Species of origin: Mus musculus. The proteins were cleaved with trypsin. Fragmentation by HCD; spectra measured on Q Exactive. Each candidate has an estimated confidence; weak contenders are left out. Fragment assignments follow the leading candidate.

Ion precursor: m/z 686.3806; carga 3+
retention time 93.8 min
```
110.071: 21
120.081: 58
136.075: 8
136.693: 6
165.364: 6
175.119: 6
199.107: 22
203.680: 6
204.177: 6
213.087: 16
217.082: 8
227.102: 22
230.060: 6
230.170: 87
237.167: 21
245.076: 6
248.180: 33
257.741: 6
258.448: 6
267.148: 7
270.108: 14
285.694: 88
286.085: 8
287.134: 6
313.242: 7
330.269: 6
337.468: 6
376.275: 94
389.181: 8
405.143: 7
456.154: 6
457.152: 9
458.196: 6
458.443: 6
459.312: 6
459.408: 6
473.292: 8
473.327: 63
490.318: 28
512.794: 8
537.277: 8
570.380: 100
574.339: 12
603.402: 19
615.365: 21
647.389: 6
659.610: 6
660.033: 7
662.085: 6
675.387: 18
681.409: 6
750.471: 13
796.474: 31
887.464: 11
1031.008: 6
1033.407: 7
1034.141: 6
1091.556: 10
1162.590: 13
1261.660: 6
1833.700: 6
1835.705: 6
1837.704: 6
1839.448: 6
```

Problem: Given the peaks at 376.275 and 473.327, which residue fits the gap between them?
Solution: With a residue mass of 97.053, proline (P) matches the gap of 97.052.

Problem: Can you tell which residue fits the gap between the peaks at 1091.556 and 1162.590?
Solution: Between the peaks lies a gap of 71.034, matching alanine (A), for which the residue mass is 71.037.

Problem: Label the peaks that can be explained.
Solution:
immonium F	120.08
internal TP	199.11
internal PD	213.09
b_2	217.08
internal PE	227.10
cleaved tag	230.17
y_2^2+	237.17
internal PDG	270.11
y_3^2+	285.69
y_1	376.28
internal K[TMT6plex]T	459.31
internal DK[TMT6plex]	473.29
y_2	473.33
b_8-18^2+	537.28
y_3	570.38
b_3	574.34
a_4	647.39
b_4	675.39
y_4-18	681.41
y_5	796.47
b_6	887.46
b_8	1091.56
b_9	1162.59
b_10	1261.66

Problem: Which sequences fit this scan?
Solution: TDK[TMT6plex]TPDGFAVPEPPK[TMT6plex] [confident, 99%]

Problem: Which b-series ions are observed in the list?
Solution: b2, b3, b4, b6, b8, b9 and b10.

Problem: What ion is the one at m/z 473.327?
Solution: Assignment for m/z 473.327: y_2, i.e. the last 2 residues (PK), charge 1+.